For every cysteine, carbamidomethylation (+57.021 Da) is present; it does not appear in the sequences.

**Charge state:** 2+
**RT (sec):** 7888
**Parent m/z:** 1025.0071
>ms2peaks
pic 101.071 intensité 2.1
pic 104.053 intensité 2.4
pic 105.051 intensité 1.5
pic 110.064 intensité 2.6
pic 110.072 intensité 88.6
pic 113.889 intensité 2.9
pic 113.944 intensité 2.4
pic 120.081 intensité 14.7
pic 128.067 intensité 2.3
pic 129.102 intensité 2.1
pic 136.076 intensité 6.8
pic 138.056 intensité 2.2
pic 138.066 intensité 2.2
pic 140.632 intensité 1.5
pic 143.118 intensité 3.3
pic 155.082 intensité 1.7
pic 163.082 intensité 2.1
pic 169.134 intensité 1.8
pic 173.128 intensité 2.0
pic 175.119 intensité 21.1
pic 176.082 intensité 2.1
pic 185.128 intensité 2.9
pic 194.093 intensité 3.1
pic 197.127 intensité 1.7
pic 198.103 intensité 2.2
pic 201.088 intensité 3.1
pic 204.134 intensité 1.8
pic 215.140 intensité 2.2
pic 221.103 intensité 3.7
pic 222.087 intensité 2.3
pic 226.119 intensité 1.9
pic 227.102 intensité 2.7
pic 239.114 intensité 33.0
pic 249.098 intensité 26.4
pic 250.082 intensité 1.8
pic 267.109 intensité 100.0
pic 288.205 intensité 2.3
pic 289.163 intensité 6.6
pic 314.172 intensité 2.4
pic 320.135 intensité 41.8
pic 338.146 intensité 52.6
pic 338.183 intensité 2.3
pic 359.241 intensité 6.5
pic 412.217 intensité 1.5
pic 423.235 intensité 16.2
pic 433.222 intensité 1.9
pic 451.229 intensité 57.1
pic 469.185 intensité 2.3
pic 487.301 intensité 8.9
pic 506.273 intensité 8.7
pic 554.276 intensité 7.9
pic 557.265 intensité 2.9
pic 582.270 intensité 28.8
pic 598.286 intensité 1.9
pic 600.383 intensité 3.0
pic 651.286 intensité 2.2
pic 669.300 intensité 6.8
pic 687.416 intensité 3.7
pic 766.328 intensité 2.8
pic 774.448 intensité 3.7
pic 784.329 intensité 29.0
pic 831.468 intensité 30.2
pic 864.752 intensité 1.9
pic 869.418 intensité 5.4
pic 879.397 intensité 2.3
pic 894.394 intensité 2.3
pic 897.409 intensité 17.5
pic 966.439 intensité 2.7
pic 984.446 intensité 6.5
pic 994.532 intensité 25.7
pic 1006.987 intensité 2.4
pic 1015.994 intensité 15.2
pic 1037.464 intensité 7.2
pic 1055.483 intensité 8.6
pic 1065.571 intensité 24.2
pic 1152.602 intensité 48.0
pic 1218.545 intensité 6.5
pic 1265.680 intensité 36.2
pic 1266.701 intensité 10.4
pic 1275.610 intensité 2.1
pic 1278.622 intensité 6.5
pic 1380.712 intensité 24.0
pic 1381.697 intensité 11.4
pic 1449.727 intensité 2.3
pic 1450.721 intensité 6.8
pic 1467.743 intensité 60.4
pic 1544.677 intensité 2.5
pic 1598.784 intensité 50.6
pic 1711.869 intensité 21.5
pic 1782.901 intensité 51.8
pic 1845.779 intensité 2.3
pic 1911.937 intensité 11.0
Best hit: HEALMSDLSAYGSSIQALR - 99%
Modified residues: none | Molecular formula: C87H141N25O30S | Precursor error: -0.0 ppm | Explained intensity: 88% | Bond coverage: 18 of 18 | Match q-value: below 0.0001 | Protein: Spectrin alpha chain, non-erythrocytic 1 (SPTAN1, Q13813) | Location: 932-950 | Protein's organism: Homo sapiens | Precursor neutral mass: 2048.000 Da | Residues the ladder does not order: none
Interpreted peaks: {"101.071": "Imm-Q", "104.053": "Imm-M", "110.072": "Imm-H", "136.076": "Imm-Y", "175.119": "y1", "185.128": "internal AL", "201.088": "internal EA", "239.114": "a2", "249.098": "b2-H2O", "267.109": "b2", "288.205": "y2", "314.172": "internal EAL", "320.135": "b3-H2O", "338.146": "b3", "359.241": "y3", "423.235": "a4", "433.222": "b4-H2O", "451.229": "b4", "487.301": "y4", "554.276": "a5", "582.270": "b5", "600.383": "y5", "651.286": "b6-H2O", "669.300": "b6", "687.416": "y6", "774.448": "y7", "784.329": "b7", "831.468": "y8", "869.418": "a8", "879.397": "b8-H2O", "897.409": "b8", "966.439": "b9-H2O", "984.446": "b9", "994.532": "y9", "1015.994": "precursor-H2O++", "1037.464": "b10-H2O", "1055.483": "b10", "1065.571": "y10", "1152.602": "y11", "1218.545": "b11", "1265.680": "y12", "1380.712": "y13", "1449.727": "y14-H2O", "1450.721": "y14-NH3", "1467.743": "y14", "1598.784": "y15", "1711.869": "y16", "1782.901": "y17", "1911.937": "y18"}

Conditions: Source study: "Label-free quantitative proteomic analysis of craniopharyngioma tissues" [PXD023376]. Sample: Homo sapiens. Experimental condition: material: tumor tissue; clinical group: adamantinomatous craniopharyngioma. The digestion used trypsin. Acquisition: HCD on Q Exactive Plus.